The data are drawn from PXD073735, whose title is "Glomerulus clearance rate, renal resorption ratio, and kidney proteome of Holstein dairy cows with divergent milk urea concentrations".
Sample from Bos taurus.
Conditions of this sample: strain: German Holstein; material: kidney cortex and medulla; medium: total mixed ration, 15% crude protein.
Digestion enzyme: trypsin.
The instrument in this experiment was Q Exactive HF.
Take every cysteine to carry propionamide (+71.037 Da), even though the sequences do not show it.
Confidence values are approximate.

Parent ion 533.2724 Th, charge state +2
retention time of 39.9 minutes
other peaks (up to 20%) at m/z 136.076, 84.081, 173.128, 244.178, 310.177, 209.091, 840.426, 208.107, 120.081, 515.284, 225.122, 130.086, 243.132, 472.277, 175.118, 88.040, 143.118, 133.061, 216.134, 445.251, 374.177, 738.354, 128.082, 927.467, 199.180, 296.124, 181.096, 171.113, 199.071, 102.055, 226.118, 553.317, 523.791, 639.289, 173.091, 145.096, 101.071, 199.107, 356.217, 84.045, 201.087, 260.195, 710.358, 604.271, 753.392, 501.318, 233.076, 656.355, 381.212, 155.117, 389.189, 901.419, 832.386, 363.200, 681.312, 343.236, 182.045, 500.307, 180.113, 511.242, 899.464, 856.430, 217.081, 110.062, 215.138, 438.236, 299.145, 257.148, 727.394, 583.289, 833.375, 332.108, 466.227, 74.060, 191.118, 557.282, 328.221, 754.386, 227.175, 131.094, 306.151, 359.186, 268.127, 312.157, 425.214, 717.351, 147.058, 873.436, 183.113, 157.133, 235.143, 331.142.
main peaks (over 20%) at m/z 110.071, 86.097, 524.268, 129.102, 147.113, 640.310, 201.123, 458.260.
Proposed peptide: QPSLGCVYK
Estimated confidence: 99%
Not ruled out: none
Mods: only the fixed ones | Chemical formula: C47H76N12O14S | Theoretical neutral mass: 1064.5325 Da | Error: -2.1 ppm | Share of listed intensity explained: 40% | Bonds covered: 6 of 8 | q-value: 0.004 | Precursor neutral mass: 1064.530 Da | Residues whose order the peaks leave open: Q1-P2, C6-V7
Peak identities: 147.113 (y1+) | 310.177 (y2+) | 583.289 (y4+) | 640.310 (y5+) | 753.392 (y6+) | 840.426 (y7+) | 226.118 (b2+) | 129.102 (y1-H2O+) | 130.086 (y1-NH3+) | 208.107 (b2-H2O+) | 209.091 (b2-NH3+) | 296.124 (b3-NH3+) | 466.227 (b5-NH3+) | 639.289 (b6-H2O+) | 738.354 (b7-H2O+) | 901.419 (b8-H2O+) | 101.071 (a1+) | 524.268 (precursor-H2O++) | 331.142 (int. GCV) | 84.045 (Imm-Q-NH3) | 84.081 (Imm-K-NH3) | 86.097 (Imm-L/I) | 136.076 (Imm-Y)